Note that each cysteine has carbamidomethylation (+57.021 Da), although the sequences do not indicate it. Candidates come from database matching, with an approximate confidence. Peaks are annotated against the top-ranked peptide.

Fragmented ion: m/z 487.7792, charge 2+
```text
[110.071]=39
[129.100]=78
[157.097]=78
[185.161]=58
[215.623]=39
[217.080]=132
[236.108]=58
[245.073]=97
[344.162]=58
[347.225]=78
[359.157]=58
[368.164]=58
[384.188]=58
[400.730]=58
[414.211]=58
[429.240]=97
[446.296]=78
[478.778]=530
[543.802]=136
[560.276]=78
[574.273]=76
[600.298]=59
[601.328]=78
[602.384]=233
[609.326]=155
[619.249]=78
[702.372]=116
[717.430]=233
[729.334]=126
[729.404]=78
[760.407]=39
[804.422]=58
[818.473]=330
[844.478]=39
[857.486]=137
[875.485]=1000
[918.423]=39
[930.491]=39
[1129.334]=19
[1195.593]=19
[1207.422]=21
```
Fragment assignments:
y3+ +TVK 347.225
y4+ +V 446.296
y6+ +GV 602.384
y8+ +TD 818.473
y9+ +G 875.485
b2+ +VG 157.097
y8-H2O++ 400.730
y9-H2O+ 857.486
y9-H2O++ 429.240
a2+ 129.100
parent-H2O++ 478.778
int(TD) 217.080
Peptide call: VGTDGVVTVK
Match confidence: high, 99%
PTMs: none; Mass error: -0.6 ppm; Backbone bonds with an ion: 5 of 9; Neutral mass: 973.544 Da

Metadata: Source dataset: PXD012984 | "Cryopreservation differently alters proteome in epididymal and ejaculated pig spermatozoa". The sample was taken from Sus scrofa domesticus. The sample: material: spermatozoa. The enzyme used for digestion was trypsin. The peptides were measured on TripleTOF 5600.